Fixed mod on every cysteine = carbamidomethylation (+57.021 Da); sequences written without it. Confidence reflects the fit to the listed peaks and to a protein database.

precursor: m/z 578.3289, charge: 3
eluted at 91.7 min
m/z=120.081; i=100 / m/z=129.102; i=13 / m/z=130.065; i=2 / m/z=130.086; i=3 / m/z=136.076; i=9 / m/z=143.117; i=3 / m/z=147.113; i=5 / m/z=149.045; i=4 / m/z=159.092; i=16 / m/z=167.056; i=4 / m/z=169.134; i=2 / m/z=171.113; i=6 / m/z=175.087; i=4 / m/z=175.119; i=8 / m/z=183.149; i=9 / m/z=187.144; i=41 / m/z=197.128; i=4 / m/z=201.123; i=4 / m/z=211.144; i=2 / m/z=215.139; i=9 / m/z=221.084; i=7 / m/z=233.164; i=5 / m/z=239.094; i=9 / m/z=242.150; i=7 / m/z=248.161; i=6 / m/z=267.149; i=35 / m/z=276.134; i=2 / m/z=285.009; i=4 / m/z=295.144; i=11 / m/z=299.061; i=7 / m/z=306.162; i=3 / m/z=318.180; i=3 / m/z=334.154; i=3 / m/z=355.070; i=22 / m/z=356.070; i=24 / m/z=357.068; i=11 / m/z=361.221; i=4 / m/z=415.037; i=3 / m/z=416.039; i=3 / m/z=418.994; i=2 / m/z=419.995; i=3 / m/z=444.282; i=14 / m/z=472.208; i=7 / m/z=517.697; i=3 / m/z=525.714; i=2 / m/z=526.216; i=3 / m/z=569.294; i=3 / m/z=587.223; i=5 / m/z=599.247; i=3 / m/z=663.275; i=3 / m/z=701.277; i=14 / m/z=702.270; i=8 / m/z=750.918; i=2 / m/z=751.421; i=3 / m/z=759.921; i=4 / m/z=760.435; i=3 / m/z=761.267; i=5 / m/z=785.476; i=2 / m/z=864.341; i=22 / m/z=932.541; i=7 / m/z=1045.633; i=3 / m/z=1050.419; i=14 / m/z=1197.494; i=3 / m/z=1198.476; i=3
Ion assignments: {"147.113": "y1", "248.161": "y2", "444.282": "y4", "785.476": "y7", "932.541": "y8", "1045.633": "y9", "759.921": "y13++", "215.139": "b2", "129.102": "y1-H2O", "130.086": "y1-NH3", "750.918": "y13-H2O++", "197.128": "b2-H2O", "187.144": "a2", "120.081": "immonium F", "751.421": "y13-H2O++ 13C"}
Interpretation: TLETDKIFDLLPVTK [almost certain]
Molecular formula: C80H133N17O25
Calculated monoisotopic mass: 1731.9659 Da
Precursor mass error: -0.6 ppm
Explained intensity: 39%
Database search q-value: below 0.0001
From protein: Alpha-2-macroglobulin (LOC127362165, A0A8P4G730)
Residues: 623-637
Residues whose order the peaks leave open: T1-L2, E3-K6, D9-L11, P12-V13
Likely also present: FFLGAFWYNDCHR, charge 3, m/z 578.26; its peaks: y1 175.119, b2 295.144, y3 472.208, y5 701.277, y6 864.341, y7 1050.419, y8 1197.494

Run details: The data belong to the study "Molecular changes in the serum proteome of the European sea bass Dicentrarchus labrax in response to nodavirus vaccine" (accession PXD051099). The specimen is from Dicentrarchus labrax. Conditions of this sample: material: blood serum. Protease for the digest: trypsin. Measurements were performed with Orbitrap Exploris 480 as the instrument.